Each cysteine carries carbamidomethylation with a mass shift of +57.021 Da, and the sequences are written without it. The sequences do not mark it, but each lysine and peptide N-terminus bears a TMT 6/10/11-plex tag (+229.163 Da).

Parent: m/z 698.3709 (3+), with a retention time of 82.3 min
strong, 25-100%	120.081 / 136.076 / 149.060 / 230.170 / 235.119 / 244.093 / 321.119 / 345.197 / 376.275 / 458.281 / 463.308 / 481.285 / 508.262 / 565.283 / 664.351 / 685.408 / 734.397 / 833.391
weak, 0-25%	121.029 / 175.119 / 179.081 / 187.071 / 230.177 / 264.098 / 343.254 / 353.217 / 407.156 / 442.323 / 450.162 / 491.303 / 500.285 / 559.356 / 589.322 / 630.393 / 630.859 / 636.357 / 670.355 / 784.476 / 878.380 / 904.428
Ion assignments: [(376.275, "y1"), (463.308, "y2"), (481.285, "y6++"), (630.859, "y9++"), (345.197, "b1"), (458.281, "b2"), (589.322, "b3"), (833.391, "b5"), (904.428, "b6"), (230.170, "cleaved tag")]
Likeliest peptide: DIMEDAIDNRLDSK - 99%
Modified residues: only the fixed ones
Precursor mass error: +1.6 ppm
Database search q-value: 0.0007
Organism: Homo sapiens
Measured neutral mass: 2092.091 Da
Order taken from the database: E4-D5, I7-D8, N9-D12

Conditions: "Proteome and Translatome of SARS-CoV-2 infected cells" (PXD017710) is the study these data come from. Sample from Homo sapiens. Recorded for this sample: run type: fraction series; material: cells; fraction: 2. The proteins underwent trypsin digestion. Fragmentation: HCD; instrument: Q Exactive HF.